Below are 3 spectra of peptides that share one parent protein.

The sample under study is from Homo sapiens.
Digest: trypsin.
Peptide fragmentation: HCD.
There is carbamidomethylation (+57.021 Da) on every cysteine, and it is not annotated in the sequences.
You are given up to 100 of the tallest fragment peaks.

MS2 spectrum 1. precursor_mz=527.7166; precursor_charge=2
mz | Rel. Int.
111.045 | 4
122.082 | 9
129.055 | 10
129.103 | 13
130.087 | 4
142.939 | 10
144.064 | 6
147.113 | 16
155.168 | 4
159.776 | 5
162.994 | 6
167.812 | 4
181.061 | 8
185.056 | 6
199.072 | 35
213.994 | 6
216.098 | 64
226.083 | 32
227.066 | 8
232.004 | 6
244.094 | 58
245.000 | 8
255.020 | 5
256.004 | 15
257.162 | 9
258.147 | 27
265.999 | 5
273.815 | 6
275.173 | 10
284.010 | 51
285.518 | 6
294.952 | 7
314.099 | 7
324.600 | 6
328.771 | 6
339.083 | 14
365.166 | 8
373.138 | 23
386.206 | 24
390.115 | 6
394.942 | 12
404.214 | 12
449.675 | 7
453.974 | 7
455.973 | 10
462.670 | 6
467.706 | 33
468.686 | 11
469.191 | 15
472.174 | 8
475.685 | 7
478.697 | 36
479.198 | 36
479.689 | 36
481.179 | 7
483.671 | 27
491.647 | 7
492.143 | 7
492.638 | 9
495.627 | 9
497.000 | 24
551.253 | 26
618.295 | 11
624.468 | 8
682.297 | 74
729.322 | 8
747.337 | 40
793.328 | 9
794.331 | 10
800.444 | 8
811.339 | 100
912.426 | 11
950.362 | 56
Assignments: 147.113 = y1, 275.173 = y2, 404.214 = y3, 551.253 = y4, 682.297 = y5, 811.339 = y6, 244.094 = b2, 373.138 = b3, 129.103 = y1-H2O, 130.087 = y1-NH3, 257.162 = y2-H2O, 258.147 = y2-NH3, 386.206 = y3-H2O, 618.295 = y5-CH4SO, 747.337 = y6-CH4SO, 793.328 = y6-H2O, 226.083 = b2-H2O, 227.066 = b2-NH3, 216.098 = a2
Possible peptides:
1) NEEMM[+15.9949]EQK (very high)

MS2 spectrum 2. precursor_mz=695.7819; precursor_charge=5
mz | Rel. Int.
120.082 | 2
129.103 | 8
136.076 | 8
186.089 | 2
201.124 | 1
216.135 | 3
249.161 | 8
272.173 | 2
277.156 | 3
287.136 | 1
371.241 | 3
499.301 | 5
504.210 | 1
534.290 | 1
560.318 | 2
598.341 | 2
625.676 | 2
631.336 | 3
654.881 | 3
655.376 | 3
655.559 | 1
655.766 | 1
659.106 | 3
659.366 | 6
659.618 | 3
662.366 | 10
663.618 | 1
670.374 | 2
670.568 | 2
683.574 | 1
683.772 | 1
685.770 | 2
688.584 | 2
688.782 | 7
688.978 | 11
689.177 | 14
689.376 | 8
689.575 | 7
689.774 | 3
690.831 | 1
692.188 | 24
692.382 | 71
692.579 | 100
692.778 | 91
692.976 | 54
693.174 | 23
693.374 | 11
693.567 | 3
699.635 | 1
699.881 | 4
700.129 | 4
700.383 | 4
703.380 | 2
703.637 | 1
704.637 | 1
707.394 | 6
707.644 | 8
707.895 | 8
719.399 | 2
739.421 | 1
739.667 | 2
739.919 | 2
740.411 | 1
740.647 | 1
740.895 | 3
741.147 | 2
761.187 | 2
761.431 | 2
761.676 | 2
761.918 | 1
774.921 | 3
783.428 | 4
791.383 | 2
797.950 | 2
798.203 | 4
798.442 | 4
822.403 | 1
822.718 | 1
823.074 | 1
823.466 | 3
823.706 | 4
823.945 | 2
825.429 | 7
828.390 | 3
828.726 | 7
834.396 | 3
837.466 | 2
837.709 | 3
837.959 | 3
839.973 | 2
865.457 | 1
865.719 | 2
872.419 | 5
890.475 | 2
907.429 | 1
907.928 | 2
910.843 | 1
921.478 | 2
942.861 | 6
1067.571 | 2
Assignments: 272.173 = y2, 371.241 = y3, 499.301 = y4, 662.366 = y5, 825.429 = y6, 1067.571 = y8, 534.290 = y8^2+, 598.341 = y9^2+, 654.881 = y10^2+, 719.399 = y11^2+, 783.428 = y12^2+, 839.973 = y13^2+, 560.318 = y13^3+, 942.861 = y23^3+, 186.089 = b2, 287.136 = b3, 774.921 = y12-NH3^2+, 504.210 = b5-NH3, 890.475 = b16-NH3^2+, 692.188 = precursor-H2O^5+, 692.382 = precursor-NH3^5+, 120.082 = F immonium, 136.076 = Y immonium, 692.579 = precursor-NH3^5+ M+1, 692.778 = precursor-NH3^5+ M+2, 692.976 = precursor-NH3^5+ M+3
Possible peptides:
1) QGTFSKPGGYRLFTQKLQELKNKYYQVPR (very high)

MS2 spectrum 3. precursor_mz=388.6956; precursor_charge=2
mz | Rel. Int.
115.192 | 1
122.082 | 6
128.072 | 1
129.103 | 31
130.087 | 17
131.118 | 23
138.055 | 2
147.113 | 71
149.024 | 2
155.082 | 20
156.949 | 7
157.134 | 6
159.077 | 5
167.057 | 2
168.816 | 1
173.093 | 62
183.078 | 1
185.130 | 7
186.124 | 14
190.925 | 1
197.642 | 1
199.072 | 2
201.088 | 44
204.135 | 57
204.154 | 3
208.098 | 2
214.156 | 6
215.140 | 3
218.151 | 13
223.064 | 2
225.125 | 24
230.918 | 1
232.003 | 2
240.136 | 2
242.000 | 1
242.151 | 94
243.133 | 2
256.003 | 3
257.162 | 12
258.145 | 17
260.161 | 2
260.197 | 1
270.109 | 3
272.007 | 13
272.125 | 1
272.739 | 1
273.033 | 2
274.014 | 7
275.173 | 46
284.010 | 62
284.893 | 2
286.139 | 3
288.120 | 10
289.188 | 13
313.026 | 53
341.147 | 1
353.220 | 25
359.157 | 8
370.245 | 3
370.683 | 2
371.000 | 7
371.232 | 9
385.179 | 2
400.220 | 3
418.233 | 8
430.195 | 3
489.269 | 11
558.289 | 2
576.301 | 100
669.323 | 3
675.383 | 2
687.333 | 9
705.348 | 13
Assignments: 147.113 = y1, 218.151 = y2, 289.188 = y3, 418.233 = y4, 489.269 = y5, 576.301 = y6, 705.348 = y7, 201.088 = b2, 288.120 = b3, 359.157 = b4, 129.103 = y1-H2O, 130.087 = y1-NH3, 400.220 = y4-H2O, 558.289 = y6-H2O, 687.333 = y7-H2O, 183.078 = b2-H2O, 270.109 = b3-H2O, 341.147 = b4-H2O, 173.093 = a2, 272.125 = int AEA
Possible peptides:
1) AESAEAAK (very high)

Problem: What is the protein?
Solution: Guanylate-binding protein 2 (GBP2, P32456).

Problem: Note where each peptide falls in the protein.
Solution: QGTFSKPGGYRLFTQKLQELKNKYYQVPR (422-450), AESAEAAK (494-501), NEEMMEQK (511-518).

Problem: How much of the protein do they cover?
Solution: Covered: 45 of 591 residues = 8%.